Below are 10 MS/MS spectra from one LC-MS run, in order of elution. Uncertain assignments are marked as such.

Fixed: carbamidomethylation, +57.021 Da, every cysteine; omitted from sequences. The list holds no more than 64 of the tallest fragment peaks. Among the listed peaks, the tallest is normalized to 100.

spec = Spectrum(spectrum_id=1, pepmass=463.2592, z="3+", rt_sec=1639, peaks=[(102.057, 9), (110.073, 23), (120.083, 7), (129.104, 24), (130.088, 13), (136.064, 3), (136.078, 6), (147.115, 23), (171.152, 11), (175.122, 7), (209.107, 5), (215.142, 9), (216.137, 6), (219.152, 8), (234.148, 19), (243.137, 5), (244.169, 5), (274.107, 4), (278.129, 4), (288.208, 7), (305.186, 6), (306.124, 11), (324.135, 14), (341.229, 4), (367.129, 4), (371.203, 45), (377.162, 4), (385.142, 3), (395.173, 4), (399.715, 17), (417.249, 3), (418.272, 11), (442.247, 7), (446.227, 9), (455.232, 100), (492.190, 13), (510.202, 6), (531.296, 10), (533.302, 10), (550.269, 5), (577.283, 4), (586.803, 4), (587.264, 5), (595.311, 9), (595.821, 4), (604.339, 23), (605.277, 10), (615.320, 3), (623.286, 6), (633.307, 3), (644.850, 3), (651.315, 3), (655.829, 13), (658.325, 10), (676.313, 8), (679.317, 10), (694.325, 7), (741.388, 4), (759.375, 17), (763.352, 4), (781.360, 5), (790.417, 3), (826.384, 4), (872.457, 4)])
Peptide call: VVNDKNETVIEK
ID confidence: good
Order not fixed by the main ion series: N3-E11
Explained peaks:
* 130.088 = y1-NH3
* 147.115 = y1
* 171.152 = a2
* 586.803 = y10-NH3++
* 595.311 = y10++
* 644.850 = y11++

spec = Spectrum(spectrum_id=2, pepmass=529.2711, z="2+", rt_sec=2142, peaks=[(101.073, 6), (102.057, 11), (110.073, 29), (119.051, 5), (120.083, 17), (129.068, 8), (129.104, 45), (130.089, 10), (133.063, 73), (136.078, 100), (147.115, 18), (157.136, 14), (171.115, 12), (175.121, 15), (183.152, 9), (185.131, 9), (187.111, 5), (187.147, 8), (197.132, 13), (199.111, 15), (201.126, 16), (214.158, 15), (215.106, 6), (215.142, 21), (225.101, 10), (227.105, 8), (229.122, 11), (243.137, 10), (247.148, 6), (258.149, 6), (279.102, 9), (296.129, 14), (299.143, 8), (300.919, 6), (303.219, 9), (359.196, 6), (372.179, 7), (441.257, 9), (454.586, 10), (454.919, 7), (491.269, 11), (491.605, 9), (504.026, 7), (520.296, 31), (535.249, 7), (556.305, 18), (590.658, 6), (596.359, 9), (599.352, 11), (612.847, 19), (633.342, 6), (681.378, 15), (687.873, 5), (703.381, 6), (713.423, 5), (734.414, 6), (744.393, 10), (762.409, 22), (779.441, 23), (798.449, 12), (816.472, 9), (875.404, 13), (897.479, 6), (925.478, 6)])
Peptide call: KVLEEYYN
ID confidence: fair
Explained peaks:
* 133.063 = y1
* 136.078 = Imm-Y
* 279.102 = y2-NH3
* 296.129 = y2
* 372.179 = int(LEE)
* 744.393 = b6-H2O
* 762.409 = b6
* 925.478 = b7

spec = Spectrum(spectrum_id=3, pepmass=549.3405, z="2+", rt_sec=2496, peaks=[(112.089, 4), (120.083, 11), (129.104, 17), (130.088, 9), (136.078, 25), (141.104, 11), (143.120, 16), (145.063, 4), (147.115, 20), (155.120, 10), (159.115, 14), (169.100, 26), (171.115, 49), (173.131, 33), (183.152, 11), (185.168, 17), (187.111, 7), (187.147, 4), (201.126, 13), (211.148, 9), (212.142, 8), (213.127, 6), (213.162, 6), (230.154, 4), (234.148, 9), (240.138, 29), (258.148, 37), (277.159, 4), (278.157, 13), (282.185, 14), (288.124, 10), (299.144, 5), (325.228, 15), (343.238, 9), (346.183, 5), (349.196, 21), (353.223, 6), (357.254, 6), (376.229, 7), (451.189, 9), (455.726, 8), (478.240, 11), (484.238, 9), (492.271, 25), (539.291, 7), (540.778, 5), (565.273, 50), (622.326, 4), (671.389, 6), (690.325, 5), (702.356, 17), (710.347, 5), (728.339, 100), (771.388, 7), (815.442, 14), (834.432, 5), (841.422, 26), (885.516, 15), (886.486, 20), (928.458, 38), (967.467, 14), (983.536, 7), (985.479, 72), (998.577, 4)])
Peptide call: IVTIEGQPLK
ID confidence: good
Order not fixed by the main ion series: I1-V2, T3-Q7, P8-L9
Explained peaks:
* 130.088 = y1-NH3
* 147.115 = y1
* 185.168 = a2
* 213.162 = b2
* 357.254 = y3
* 885.516 = y8

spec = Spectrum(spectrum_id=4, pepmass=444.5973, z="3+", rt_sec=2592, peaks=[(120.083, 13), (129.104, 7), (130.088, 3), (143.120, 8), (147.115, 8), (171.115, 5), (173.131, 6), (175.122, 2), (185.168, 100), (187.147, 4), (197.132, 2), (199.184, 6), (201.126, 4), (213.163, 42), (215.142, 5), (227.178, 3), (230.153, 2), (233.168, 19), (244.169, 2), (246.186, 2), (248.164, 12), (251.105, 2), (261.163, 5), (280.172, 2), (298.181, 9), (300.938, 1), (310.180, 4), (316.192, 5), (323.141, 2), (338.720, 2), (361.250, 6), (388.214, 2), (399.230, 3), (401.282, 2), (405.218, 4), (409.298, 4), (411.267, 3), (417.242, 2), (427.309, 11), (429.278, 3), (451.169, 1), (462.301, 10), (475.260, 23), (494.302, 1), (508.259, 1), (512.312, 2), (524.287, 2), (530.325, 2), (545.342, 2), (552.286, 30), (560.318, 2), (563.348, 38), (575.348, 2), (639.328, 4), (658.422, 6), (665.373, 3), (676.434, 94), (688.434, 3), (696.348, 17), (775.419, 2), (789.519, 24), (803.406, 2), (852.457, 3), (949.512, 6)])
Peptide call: VIGLPGDKLEYK
ID confidence: good
Order not fixed by the main ion series: V1-I2, G3-L4, G6-E10
Explained peaks:
* 129.104 = y1-H2O
* 130.088 = y1-NH3
* 147.115 = y1
* 185.168 = a2
* 213.163 = b2
* 310.180 = y2
* 475.260 = y8++
* 560.318 = y10++
* 852.457 = y7
* 949.512 = y8

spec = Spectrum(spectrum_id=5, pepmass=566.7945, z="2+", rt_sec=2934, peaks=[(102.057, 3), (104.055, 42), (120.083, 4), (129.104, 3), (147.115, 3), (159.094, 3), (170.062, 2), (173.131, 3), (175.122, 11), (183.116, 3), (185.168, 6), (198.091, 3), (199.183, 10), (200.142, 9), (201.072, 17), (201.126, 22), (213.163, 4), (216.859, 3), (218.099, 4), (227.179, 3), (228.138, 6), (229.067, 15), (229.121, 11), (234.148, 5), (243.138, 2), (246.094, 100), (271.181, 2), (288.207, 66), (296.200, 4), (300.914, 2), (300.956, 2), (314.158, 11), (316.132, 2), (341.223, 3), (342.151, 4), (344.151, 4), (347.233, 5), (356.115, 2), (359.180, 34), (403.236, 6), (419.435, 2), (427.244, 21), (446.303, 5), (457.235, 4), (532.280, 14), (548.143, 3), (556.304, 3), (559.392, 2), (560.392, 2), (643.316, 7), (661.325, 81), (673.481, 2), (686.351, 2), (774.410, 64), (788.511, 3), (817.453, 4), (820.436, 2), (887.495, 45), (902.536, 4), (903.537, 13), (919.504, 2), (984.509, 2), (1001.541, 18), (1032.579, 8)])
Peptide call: MNLIEEDLR
ID confidence: firm
Order not fixed by the main ion series: none
Explained peaks:
* 102.057 = Imm-E
* 104.055 = Imm-M
* 175.122 = y1
* 199.183 = int(LI-CO)
* 200.142 = int(NL-CO)
* 218.099 = a2
* 227.179 = int(LI)
* 228.138 = int(NL)
* 229.067 = b2-NH3
* 243.138 = int(IE)
* 246.094 = b2
* 271.181 = y2-NH3
* 288.207 = y2
* 341.223 = int(NLI)
* 342.151 = b3-NH3
* 359.180 = b3
* 403.236 = y3
* 532.280 = y4
* 643.316 = y5-H2O
* 661.325 = y5
* 774.410 = y6
* 887.495 = y7
* 984.509 = y8-NH3
* 1001.541 = y8
Likely interfering peptide: VEDDLIVLSK, charge 2, m/z 565.83; its peaks: y1 147.115, b2 229.121, y2 234.148, b3 344.151, y3 347.233, y4 446.303, y5 559.392, y8 902.536

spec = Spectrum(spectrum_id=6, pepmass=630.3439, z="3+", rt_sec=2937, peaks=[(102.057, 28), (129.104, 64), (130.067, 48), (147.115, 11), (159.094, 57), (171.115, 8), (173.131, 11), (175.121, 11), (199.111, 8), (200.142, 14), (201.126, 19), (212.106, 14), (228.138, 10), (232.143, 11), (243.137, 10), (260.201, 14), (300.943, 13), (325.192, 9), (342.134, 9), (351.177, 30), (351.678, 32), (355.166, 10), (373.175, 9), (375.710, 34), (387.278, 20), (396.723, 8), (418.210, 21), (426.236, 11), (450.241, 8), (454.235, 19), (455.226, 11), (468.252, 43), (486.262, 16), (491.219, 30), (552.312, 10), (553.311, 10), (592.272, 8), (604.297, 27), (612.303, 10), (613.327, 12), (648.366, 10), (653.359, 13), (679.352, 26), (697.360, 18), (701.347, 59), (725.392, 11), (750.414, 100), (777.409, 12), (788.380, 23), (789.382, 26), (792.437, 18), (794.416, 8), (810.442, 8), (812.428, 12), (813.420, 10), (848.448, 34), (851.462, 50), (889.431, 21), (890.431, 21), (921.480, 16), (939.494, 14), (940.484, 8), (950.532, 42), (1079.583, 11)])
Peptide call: EDKIPNLEVTPTYEIK
ID confidence: firm
Order not fixed by the main ion series: E1-K3, P5-N6, Y13-E14
Explained peaks:
* 102.057 = a1
* 129.104 = y1-H2O
* 147.115 = y1
* 260.201 = y2
* 325.192 = int(IPN)
* 355.166 = b3-H2O
* 373.175 = b3
* 375.710 = y6++
* 396.723 = b7-H2O++
* 426.236 = y7++
* 454.235 = int(PNLE)
* 468.252 = b4-H2O
* 486.262 = b4
* 491.219 = int(PTYE)
* 552.312 = y4
* 653.359 = y5
* 679.352 = b6-H2O
* 697.360 = b6
* 750.414 = y6
* 792.437 = b7-H2O
* 810.442 = b7
* 851.462 = y7
* 921.480 = b8-H2O
* 939.494 = b8
* 950.532 = y8
* 1079.583 = y9

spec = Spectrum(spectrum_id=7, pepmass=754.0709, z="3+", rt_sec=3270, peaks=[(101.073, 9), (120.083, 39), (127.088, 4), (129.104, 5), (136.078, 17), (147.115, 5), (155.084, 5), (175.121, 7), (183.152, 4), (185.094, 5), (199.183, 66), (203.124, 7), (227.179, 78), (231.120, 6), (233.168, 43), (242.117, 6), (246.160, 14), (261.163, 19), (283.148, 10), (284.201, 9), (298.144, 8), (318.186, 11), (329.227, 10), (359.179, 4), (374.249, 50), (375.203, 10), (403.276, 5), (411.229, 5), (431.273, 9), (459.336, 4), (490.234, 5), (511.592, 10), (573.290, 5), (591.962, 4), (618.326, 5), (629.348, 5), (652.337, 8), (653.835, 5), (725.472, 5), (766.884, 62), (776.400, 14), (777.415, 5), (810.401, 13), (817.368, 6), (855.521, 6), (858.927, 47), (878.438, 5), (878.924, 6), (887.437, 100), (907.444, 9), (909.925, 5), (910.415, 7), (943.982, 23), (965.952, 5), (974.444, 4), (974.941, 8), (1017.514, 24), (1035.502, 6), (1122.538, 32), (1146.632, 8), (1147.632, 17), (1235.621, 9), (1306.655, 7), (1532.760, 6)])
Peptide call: LIFIGPSPEAISQMGTKDEAR
ID confidence: firm
Order not fixed by the main ion series: P8-E9, G15-T16
Explained peaks:
* 101.073 = Imm-Q
* 120.083 = Imm-F
* 127.088 = int(GP-CO)
* 155.084 = int(GP)
* 175.121 = y1
* 185.094 = int(PS)
* 199.183 = a2
* 227.179 = b2
* 233.168 = int(IF-CO)
* 242.117 = int(GPS)
* 246.160 = y2
* 261.163 = int(IF)
* 298.144 = int(PEA)
* 318.186 = int(FIG)
* 374.249 = b3
* 375.203 = y3
* 411.229 = int(PEAI)
* 431.273 = int(IFIG)
* 490.234 = y4
* 618.326 = y5
* 653.835 = y12++
* 766.884 = y14++
* 776.400 = y7
* 810.401 = y15++
* 858.927 = y16++
* 878.438 = y17-H2O++
* 878.924 = y17-NH3++
* 887.437 = y17++
* 907.444 = y8
* 943.982 = y18++
* 1017.514 = y19++
* 1035.502 = y9
* 1122.538 = y10
* 1235.621 = y11
* 1306.655 = y12
* 1532.760 = y14

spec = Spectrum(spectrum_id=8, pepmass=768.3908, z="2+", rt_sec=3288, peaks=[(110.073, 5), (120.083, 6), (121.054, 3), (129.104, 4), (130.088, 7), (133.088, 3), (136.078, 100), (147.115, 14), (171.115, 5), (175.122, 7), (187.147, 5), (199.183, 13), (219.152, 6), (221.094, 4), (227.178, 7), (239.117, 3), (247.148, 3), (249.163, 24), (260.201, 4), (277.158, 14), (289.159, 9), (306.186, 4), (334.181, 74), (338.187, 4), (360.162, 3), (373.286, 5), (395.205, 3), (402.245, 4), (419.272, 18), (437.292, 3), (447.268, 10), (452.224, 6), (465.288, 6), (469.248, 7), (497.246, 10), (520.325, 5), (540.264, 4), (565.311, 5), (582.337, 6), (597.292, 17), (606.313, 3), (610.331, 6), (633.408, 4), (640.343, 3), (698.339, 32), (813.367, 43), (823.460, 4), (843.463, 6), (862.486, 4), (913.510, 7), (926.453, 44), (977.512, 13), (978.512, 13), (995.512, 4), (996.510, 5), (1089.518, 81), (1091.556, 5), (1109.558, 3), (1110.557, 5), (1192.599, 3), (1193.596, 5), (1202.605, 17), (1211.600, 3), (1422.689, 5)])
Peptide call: LGYIYLDTGAMYR
ID confidence: firm
Order not fixed by the main ion series: A10-M11
Explained peaks:
* 136.078 = Imm-Y
* 171.115 = b2
* 175.122 = y1
* 221.094 = int(GY)
* 249.163 = int(YI-CO)
* 277.158 = int(YI)
* 306.186 = a3
* 334.181 = b3
* 338.187 = y2
* 419.272 = a4
* 447.268 = b4
* 497.246 = int(GYIY)
* 540.264 = y4
* 582.337 = a5
* 597.292 = y5
* 610.331 = b5
* 698.339 = y6
* 813.367 = y7
* 926.453 = y8
* 978.512 = b9-H2O
* 996.510 = b9
* 1089.518 = y9
* 1202.605 = y10
* 1422.689 = y12
Likely interfering peptide: IITHPNFNGNTLDNDIM(ox)LIK, charge 3, m/z 767.08; its peaks: y1 147.115, b2 227.178, y2 260.201, y3 373.286, b4 465.288, y4 520.325, y5 633.408, b7 823.460, y7 862.486, y8 977.512

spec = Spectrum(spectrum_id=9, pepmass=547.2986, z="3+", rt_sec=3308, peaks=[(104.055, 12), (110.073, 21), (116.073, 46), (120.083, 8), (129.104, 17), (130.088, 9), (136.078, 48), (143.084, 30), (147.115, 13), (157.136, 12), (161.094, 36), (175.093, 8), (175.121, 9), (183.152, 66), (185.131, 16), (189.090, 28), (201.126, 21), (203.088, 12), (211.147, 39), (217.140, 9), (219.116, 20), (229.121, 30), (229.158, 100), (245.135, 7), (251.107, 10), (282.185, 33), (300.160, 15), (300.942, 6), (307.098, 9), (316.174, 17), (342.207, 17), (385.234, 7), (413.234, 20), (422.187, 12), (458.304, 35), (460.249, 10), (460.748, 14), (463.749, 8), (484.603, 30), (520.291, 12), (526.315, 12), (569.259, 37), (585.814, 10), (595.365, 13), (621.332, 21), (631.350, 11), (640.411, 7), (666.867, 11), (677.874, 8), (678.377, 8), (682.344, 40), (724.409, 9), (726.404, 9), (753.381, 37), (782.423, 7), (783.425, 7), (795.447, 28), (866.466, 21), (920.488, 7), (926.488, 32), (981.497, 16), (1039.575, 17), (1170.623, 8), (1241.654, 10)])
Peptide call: STPLAMLMAEHPTLK
ID confidence: firm
Order not fixed by the main ion series: S1-T2, P12-L14
Explained peaks:
* 104.055 = Imm-M
* 110.073 = Imm-H
* 129.104 = y1-H2O
* 130.088 = y1-NH3
* 147.115 = y1
* 161.094 = a2
* 189.090 = b2
* 282.185 = int(PLA)
* 316.174 = int(LAM)
* 458.304 = y4
* 463.749 = y8++
* 484.603 = y13+++
* 520.291 = y9++
* 526.315 = int(PLAML)
* 585.814 = y10++
* 595.365 = y5
* 621.332 = y11++
* 677.874 = y12++
* 678.377 = y12++ 13C
* 724.409 = y6
* 726.404 = y13++
* 795.447 = y7
* 926.488 = y8
* 1039.575 = y9
* 1170.623 = y10
* 1241.654 = y11
Likely interfering peptide: IDLALFSCR, charge 2, m/z 547.79; its peaks: y1 175.121, b2 229.121, b3 342.207, y3 422.187, y4 569.259, y5 682.344, y6 753.381, y7 866.466, y8 981.497

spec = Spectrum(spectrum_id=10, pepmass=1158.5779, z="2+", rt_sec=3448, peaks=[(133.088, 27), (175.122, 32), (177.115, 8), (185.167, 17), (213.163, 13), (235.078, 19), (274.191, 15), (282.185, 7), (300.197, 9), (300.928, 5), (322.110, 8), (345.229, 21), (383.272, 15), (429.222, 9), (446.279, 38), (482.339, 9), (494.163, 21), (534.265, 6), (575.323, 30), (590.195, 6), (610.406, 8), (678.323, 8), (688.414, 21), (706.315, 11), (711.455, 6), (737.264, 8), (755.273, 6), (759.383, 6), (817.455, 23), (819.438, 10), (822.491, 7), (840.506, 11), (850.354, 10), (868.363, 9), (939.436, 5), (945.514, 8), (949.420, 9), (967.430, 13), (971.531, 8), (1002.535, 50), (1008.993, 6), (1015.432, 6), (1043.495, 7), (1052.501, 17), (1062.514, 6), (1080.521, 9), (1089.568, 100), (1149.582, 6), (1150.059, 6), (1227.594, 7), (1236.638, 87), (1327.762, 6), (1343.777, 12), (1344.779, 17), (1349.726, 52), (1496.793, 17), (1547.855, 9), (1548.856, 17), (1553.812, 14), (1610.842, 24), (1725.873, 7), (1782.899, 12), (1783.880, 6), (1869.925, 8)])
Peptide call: VISM(ox)SGDGGFLFSGQELETAVR
ID confidence: firm
Order not fixed by the main ion series: V1-I2
Explained peaks:
* 175.122 = y1
* 185.167 = a2
* 213.163 = b2
* 235.078 = int(SM(ox))
* 274.191 = y2
* 282.185 = b3-H2O
* 300.197 = b3
* 322.110 = int(SM(ox)S)
* 345.229 = y3
* 429.222 = b4-H2O
* 446.279 = y4
* 534.265 = b5
* 575.323 = y5
* 678.323 = a7
* 688.414 = y6
* 706.315 = b7
* 817.455 = y7
* 939.436 = a10
* 945.514 = y8
* 949.420 = b10-H2O
* 967.430 = b10
* 1002.535 = y9
* 1008.993 = y19++
* 1043.495 = y20-H2O++
* 1052.501 = y20++
* 1062.514 = b11-H2O
* 1080.521 = b11
* 1089.568 = y10
* 1149.582 = p-H2O++
* 1150.059 = p-NH3++
* 1227.594 = b12
* 1236.638 = y11
* 1349.726 = y12
* 1496.793 = y13
* 1553.812 = y14
* 1610.842 = y15
* 1725.873 = y16
* 1782.899 = y17
* 1869.925 = y18

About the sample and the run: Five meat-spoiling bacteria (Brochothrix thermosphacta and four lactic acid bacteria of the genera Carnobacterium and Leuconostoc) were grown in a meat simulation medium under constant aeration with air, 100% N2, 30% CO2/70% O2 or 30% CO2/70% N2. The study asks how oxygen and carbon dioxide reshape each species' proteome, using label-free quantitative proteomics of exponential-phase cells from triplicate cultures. The sample: material: bacterial cells; medium: meat simulation medium; time: exponential growth phase. Protein cleavage by trypsin. These are HCD spectra acquired on Q Exactive HF-X.